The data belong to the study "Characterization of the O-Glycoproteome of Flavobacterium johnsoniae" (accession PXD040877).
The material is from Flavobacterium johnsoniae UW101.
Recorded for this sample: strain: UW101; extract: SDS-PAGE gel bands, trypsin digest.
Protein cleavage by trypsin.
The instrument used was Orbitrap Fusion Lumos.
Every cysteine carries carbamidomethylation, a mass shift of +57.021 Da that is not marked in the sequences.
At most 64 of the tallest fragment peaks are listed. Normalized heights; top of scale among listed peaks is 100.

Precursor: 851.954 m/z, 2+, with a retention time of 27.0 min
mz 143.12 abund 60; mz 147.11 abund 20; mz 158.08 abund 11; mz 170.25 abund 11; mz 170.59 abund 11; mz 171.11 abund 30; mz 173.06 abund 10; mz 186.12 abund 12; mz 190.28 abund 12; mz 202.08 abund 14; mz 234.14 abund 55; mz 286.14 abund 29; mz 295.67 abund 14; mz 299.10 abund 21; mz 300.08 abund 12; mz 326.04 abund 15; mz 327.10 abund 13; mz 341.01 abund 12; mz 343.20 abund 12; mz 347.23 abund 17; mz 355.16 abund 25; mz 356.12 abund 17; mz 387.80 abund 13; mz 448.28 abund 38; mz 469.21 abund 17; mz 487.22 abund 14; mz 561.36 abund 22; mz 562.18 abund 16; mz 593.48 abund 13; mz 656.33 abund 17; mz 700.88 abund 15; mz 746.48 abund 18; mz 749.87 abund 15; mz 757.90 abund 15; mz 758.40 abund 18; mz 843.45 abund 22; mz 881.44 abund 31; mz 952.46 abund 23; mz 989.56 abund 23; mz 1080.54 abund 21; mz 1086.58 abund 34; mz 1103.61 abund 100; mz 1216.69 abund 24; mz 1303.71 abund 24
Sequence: GIDNSINNEGKLTLSK (high, 99%)
PTMs: none
Matched intensity: 60%
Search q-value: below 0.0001
Protein match: Uncharacterized protein (Fjoh_0601, A5FMD1)
Location: 780-795
Residues whose order the peaks leave open: G1-I2, N8-E9, G10-K11
Marked peaks: 143.12 = a2+; 147.11 = y1+; 171.11 = b2+; 186.12 = internal GK; 202.08 = internal NS; 234.14 = y2+; 286.14 = b3+; 347.23 = y3+; 448.28 = y4+; 469.21 = b5-H2O+; 487.22 = b5+; 561.36 = y5+; 746.48 = y7+; 757.90 = y14-H2O++; 758.40 = y14-H2O++ isotope; 989.56 = y9+; 1086.58 = y10-NH3+; 1103.61 = y10+; 1216.69 = y11+; 1303.71 = y12+